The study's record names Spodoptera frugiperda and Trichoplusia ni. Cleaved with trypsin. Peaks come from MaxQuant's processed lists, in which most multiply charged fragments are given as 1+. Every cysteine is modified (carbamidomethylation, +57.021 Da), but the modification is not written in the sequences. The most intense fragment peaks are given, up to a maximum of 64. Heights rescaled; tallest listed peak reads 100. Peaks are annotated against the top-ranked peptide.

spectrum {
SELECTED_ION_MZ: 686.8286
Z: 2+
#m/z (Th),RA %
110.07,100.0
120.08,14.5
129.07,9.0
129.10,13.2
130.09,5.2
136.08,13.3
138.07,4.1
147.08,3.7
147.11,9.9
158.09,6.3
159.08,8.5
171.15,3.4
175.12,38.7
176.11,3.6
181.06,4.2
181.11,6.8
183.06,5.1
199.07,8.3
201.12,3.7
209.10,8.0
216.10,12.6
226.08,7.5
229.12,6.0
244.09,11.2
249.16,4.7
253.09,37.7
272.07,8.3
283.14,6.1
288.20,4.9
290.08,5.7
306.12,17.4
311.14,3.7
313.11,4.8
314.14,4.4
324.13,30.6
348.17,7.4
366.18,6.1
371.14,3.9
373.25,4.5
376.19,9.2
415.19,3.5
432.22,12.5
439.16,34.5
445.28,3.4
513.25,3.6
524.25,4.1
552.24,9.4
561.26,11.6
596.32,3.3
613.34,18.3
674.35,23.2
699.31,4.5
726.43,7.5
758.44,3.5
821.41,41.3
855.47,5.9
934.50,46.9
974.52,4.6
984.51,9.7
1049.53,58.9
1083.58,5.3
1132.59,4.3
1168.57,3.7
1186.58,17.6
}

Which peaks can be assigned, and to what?
110.07 (imm(H)) | 120.08 (imm(F)) | 158.09 (y1-NH3+) | 159.08 (a2+) | 175.12 (y1+) | 181.11 (int(AH-CO)) | 201.12 (int(DL-CO)) | 209.10 (int(AH)) | 229.12 (int(DL)) | 253.09 (int(HD)) | 306.12 (b3-H2O+) | 324.13 (b3+) | 366.18 (int(HDL)) | 376.19 (int(DLF)) | 415.19 (y3-NH3+) | 432.22 (y3+) | 439.16 (b4+) | 524.25 (a5+) | 552.24 (b5+) | 561.26 (y4+) | 674.35 (y5+) | 699.31 (b6+) | 821.41 (y6+) | 934.50 (y7+) | 1049.53 (y8+) | 1168.57 (y9-H2O+) | 1186.58 (y9+)

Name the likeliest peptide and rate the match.
DAHDLFLEQER (0.99)

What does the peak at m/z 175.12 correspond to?
mz=175.12; ion=y1+; description=the last residue (R), charge 1+

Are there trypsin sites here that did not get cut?
None.

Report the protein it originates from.
Myosin-VIIa isoform X1 (LOC118273718, A0A9R0ENE9, Spodoptera frugiperda), residues 723 to 733; the same sequence is also encoded elsewhere (other genes: 3).

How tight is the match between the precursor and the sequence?
Error in ppm: +0.5 (calculated m/z 686.8282).